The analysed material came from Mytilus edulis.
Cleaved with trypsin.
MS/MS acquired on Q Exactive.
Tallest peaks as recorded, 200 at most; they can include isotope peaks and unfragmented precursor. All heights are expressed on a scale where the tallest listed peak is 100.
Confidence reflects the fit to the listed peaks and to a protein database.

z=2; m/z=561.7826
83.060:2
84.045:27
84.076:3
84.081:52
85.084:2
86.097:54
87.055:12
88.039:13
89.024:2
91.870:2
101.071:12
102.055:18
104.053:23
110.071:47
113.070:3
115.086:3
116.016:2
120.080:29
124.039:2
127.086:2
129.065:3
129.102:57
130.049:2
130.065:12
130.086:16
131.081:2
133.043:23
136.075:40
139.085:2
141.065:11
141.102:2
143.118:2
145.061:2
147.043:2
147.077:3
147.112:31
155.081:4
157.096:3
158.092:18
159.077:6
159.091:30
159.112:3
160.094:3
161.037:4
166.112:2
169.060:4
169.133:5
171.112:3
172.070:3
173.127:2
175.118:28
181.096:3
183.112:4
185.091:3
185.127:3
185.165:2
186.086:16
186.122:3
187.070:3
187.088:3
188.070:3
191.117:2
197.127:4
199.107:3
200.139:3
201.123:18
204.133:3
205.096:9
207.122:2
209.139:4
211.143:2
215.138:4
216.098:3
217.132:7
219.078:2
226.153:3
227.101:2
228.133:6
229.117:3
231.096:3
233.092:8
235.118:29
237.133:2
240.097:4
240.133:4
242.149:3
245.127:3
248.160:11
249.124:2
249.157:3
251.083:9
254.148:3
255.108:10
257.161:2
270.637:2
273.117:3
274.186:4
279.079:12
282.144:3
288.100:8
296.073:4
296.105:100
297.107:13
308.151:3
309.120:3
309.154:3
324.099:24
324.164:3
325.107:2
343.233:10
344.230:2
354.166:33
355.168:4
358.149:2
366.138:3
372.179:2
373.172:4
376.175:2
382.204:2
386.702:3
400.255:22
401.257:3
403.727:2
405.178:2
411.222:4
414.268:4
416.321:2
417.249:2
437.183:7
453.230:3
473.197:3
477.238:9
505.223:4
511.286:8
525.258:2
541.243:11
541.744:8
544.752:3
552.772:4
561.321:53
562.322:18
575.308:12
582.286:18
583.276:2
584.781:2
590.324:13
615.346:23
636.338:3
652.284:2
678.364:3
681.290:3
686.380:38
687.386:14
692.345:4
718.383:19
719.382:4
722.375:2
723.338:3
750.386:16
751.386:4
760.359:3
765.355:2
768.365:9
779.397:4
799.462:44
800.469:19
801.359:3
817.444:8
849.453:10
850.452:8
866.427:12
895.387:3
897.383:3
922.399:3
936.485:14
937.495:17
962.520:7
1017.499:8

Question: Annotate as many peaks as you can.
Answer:
147.11  y1
343.23  y3
400.26  y4
615.35  y6
686.38  y7
799.46  y8
962.52  y9
324.10  b2
437.18  b3
129.10  y1-H2O
130.09  y1-NH3
511.29  y5-NH3
133.04  a1
296.11  a2
552.77  precursor-H2O++
254.15  GPV internal
255.11  SQG-H2O internal
273.12  SQG internal
382.20  QGPV internal
84.05  imm Q-NH3
84.08  imm K-NH3
86.10  imm L/I
101.07  imm Q
136.08  imm Y
85.08  imm K-NH3 M+1
297.11  a2 M+1
401.26  y4 M+1
687.39  y7 M+1
800.47  y8 M+1

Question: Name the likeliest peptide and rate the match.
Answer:
* C[Carbamidomethyl]YIASQGPVK - 0.99

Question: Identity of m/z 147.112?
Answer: What appears at m/z 147.112 is y1, namely the last residue (K), charge 1+.

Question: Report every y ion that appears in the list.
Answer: y1, y3, y4, y6, y7, y8 and y9.